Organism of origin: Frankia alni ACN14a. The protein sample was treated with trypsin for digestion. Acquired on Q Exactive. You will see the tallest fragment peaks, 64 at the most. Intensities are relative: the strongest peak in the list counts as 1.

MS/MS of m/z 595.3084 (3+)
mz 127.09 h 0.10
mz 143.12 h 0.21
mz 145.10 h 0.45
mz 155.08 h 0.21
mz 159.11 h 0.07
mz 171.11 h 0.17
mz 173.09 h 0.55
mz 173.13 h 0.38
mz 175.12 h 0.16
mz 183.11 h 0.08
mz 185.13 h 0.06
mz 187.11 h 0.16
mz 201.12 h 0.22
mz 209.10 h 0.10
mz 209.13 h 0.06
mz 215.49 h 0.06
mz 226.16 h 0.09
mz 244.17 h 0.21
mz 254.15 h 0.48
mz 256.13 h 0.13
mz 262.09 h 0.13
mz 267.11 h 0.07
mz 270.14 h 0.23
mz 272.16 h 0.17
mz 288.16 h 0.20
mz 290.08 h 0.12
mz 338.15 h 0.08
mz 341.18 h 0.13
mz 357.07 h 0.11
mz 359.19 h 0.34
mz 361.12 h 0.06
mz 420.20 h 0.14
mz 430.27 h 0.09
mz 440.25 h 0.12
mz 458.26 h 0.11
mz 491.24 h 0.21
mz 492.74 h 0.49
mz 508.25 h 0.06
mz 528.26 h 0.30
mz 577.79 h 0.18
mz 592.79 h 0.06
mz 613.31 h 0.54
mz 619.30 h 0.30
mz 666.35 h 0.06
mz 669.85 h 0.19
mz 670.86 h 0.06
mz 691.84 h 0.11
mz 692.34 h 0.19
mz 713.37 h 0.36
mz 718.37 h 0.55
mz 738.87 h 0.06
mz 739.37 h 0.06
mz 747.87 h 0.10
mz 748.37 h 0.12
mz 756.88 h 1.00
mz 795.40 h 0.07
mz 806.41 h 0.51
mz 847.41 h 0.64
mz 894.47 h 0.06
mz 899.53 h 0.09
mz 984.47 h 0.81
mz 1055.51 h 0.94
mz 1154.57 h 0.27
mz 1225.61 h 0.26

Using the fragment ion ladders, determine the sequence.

The neutral mass of the precursor (m/z 595.3084, 3+) is 1782.903 Da.

Stepping through the y ions from the C-terminus, beginning from water plus a proton (19.018):
y1 175.12: +156.10 = R
y 420.20: +245.08 = possibly M + N
y 491.24: +71.04 = A
y 619.30: +128.06 = Q
y 718.37: +99.07 = V
y 847.41: +129.04 = E
y 984.47: +137.06 = H
y 1055.51: +71.04 = A
y 1154.57: +99.06 = V
y 1225.61: +71.04 = A
Step from the last y ion to MH+: 558.30 = a gap of unknown composition

In the b series, reading runs from the N-terminus and begins at a proton (1.007):
b2 173.09: +172.08 = possibly A + T
b3 272.16: +99.07 = V
b4 359.19: +87.03 = S

Between the cleavages of b 359.19 and y 1225.61, by the precursor mass: 200.12 = possibly L/I + S, or T + V

Partial sequence: [gap 172.08]VS[gap 200.12]AVAHEVQA[gap 245.08]R.

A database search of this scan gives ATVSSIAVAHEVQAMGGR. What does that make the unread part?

172.08 = AT (calculated 172.085)
200.12 = SI (calculated 200.116)
245.08 = MGG (calculated 245.083)
The peptide's calculated mass is 1782.905 Da.

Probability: 99%
Ions assigned: 143.12 = int. AV-CO, 145.10 = a(2), 155.08 = b(2)-H2O, 159.11 = int. VS-CO, 171.11 = int. AV, 173.09 = b(2), 173.13 = int. TV-CO, 175.12 = y(1), 183.11 = int. TV-H2O, 185.13 = int. IA, 187.11 = int. VS, 201.12 = int. TV, 209.10 = int. AH, 244.17 = a(3), 254.15 = b(3)-H2O, 267.11 = int. HE, 270.14 = int. TVS-H2O, 272.16 = b(3), 288.16 = int. TVS, 338.15 = int. AHE, 341.18 = b(4)-H2O, 359.19 = b(4), 420.20 = y(4), 491.24 = y(5), 492.74 = y(9) 2+, 528.26 = y(10) 2+, 577.79 = y(11) 2+, 613.31 = y(12) 2+, 619.30 = y(6), 669.85 = y(13) 2+, 713.37 = y(14) 2+, 718.37 = y(7), 747.87 = y(15)-H2O 2+, 748.37 = y(15)-H2O 2+ M+1, 756.88 = y(15) 2+, 806.41 = y(16) 2+, 847.41 = y(8), 984.47 = y(9), 1055.51 = y(10), 1154.57 = y(11), 1225.61 = y(12)